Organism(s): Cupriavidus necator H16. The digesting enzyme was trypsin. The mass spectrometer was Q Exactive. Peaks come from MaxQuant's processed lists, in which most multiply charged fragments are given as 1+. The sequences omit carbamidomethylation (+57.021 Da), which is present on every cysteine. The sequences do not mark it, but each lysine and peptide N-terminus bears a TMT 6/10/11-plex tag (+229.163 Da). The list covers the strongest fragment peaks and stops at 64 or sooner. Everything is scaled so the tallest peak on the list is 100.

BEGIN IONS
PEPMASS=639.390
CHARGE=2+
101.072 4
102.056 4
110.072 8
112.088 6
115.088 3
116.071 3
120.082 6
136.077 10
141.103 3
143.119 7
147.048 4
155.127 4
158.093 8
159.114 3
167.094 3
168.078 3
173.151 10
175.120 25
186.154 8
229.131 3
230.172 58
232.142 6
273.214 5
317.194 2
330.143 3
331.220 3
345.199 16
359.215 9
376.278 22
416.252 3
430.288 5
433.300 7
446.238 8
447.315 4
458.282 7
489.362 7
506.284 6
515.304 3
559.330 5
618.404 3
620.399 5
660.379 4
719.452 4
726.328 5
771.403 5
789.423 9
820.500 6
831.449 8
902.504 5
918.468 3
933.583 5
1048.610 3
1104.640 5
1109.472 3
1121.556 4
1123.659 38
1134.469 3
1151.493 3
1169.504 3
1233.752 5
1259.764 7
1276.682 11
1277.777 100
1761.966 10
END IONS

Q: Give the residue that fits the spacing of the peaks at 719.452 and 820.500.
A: Measured gap 101.048 versus residue mass 101.048: a match to threonine (T).

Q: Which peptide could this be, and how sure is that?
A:
1) DLTTQ[+0.9840]LK 99%

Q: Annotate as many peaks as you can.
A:
376.278 → y1
489.362 → y2
618.404 → y3
719.452 → y4
820.500 → y5
933.583 → y6
345.199 → b1
458.282 → b2
559.330 → b3
660.379 → b4
789.423 → b5
902.504 → b6
771.403 → b5-H2O
430.288 → a2
1277.777 → p
230.172 → cleaved tag

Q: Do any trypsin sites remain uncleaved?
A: No missed sites.